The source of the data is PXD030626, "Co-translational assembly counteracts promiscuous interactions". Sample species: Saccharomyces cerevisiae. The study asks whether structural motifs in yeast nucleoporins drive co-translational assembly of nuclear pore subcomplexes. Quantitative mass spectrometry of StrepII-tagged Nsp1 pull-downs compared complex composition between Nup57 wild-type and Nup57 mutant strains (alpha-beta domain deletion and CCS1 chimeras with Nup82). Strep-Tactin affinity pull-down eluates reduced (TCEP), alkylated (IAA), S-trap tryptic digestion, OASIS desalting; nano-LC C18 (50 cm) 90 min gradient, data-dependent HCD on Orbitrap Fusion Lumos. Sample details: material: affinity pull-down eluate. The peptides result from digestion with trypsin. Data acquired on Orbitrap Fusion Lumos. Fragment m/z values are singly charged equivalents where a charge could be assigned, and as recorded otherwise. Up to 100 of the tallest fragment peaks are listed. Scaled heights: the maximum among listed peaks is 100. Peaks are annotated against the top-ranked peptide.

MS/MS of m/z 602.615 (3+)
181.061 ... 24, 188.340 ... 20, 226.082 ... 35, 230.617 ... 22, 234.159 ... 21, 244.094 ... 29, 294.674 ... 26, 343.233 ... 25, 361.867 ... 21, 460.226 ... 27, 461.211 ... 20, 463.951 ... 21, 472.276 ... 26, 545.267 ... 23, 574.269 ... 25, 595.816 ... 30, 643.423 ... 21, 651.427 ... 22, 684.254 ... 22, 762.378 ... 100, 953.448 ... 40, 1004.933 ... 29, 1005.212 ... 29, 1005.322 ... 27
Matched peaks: y6 at 762.38; y10²⁺ at 595.82; b2 +EN at 244.09; b2-H2O at 226.08
Possible identities:
1. ENENESNVKPENQFK: 60%
Observed mass: 1804.823 Da